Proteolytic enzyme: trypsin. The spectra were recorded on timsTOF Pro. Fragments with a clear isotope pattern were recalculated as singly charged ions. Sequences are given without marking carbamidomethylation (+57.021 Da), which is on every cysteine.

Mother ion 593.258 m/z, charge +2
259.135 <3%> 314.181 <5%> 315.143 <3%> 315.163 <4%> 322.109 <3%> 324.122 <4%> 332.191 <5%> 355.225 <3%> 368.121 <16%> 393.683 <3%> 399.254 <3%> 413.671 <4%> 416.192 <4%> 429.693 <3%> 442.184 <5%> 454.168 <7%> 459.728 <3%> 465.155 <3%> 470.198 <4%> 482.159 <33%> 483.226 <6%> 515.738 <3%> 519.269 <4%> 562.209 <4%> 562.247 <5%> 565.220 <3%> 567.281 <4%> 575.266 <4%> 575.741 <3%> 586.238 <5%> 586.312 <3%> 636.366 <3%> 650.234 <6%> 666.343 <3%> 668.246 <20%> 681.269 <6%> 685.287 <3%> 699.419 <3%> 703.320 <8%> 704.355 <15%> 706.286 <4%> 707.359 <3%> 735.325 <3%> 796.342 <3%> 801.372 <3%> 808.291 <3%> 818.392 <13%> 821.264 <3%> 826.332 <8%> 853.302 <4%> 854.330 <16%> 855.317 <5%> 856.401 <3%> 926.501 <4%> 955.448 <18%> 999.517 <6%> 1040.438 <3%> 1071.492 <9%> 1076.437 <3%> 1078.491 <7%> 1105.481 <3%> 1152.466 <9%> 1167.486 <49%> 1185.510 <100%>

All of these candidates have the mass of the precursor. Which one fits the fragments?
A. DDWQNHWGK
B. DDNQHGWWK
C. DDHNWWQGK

C, sequence DDHNWWQGK.

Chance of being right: 99%
Annotation: y3 at 332.191, y5 at 704.355, y6 at 818.392, y7 at 955.448, b3 at 368.121, b4 at 482.159, b5 at 668.246, b6 at 854.330, y3-H2O at 314.181, y3-NH3 at 315.163, y6-NH3 at 801.372, b5-H2O at 650.234, a4 at 454.168, a6 at 826.332, precursor at 1185.510